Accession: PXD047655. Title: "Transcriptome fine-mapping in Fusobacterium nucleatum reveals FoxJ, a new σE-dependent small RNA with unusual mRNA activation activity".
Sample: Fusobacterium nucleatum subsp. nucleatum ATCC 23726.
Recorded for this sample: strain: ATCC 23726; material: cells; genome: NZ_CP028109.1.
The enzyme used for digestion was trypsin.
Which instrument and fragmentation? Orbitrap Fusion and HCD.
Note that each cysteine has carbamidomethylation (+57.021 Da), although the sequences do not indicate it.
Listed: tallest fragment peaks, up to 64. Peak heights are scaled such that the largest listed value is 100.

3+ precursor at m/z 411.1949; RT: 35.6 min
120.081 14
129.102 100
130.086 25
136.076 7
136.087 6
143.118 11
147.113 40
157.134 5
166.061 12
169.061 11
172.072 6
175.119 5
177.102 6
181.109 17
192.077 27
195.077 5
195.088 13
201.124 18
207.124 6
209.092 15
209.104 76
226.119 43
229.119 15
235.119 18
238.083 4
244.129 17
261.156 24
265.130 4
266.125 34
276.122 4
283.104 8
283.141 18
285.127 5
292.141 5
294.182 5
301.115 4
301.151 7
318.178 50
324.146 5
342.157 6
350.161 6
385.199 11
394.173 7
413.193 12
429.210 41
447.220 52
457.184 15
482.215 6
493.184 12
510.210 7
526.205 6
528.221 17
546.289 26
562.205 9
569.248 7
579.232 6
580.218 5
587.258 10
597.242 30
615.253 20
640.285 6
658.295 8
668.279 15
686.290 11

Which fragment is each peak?
* 147.113 = y1
* 261.156 = y2
* 318.178 = y3
* 447.220 = y4
* 546.289 = y5
* 209.104 = b2
* 266.125 = b3
* 413.193 = b4
* 528.221 = b5
* 615.253 = b6
* 686.290 = b7
* 129.102 = y1-H2O
* 130.086 = y1-NH3
* 244.129 = y2-NH3
* 301.151 = y3-NH3
* 429.210 = y4-H2O
* 510.210 = b5-H2O
* 597.242 = b6-H2O
* 668.279 = b7-H2O
* 181.109 = a2
* 385.199 = a4
* 587.258 = a6
* 658.295 = a7
* 172.072 = internal-GN
* 195.088 = internal-HG
* 201.124 = internal-VE-CO
* 229.119 = internal-VE
* 283.104 = internal-EGN-H2O
* 301.115 = internal-EGN
* 342.157 = internal-HGF
* 457.184 = internal-HGFD
* 120.081 = imm(F)

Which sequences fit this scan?
AHGFDSAVEGNK (confident)

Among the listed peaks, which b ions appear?
b2, b3, b4, b5, b6 and b7.

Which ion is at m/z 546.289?
The ion observed at m/z 546.289 is y5. It represents the last 5 residues (VEGNK), charge 1+.